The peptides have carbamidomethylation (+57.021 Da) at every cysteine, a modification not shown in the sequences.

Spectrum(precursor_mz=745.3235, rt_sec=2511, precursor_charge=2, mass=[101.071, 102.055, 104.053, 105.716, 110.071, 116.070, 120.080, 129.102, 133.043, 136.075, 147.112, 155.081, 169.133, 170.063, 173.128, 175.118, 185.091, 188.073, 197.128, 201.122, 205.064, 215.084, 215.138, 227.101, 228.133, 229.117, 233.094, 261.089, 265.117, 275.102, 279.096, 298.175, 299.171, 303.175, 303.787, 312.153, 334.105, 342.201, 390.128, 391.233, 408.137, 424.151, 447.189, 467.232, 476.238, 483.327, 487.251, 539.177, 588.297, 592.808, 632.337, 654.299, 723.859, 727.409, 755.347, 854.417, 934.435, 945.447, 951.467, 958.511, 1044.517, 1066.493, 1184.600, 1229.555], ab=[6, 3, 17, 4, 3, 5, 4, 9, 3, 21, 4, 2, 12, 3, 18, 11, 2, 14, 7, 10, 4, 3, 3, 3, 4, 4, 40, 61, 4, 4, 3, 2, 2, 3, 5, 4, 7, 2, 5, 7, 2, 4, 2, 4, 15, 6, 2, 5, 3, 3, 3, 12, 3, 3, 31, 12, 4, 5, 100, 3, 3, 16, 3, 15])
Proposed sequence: MEYDPVTGCYVR (confident, 99%)
Elemental formula: C64H96N16O21S2
Intensity explained: 74%
Cleavages seen: 7 of 11
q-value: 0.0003
Protein match: Trichohyalin-like isoform X1 (LOC116302387, A0A6P8IMB6)
Precursor neutral mass: 1488.632 Da
Cleavage: one end was not made by the enzyme
Residues the ladder does not order: M1-E2, G8-V11
Fragment matches: 951.467 = y8 | 261.089 = b2 | 233.094 = a2 | 755.347 = y6 | 136.075 = imm Y | 173.128 = internal VT-CO | 104.053 = imm M | 1066.493 = y9 | 476.238 = y8++ | 1229.555 = y10 | 654.299 = y5 | 169.133 = internal PV-CO | 854.417 = y7 | 175.118 = y1 | 201.122 = internal VT | 197.128 = internal PV | 390.128 = internal EYD-H2O | 539.177 = b4 | 934.435 = y8-NH3 | 467.232 = y8-H2O++ | 312.153 = internal DPV | 424.151 = b3 | 279.096 = internal YD | 102.055 = imm E | 133.043 = imm C(cam) | 408.137 = internal EYD | 298.175 = internal PVT

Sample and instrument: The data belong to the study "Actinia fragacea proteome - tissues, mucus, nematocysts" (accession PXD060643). Origin (species): Actinia fragacea. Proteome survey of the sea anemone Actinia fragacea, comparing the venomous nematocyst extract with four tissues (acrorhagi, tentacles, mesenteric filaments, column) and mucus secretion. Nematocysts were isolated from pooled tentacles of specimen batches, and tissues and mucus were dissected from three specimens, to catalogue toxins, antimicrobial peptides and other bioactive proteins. Experimental condition: extract: SDT buffer protein extract, trypsin digest. Proteins were subjected to digestion with trypsin. Fragmentation by HCD; spectra measured on Q Exactive HF.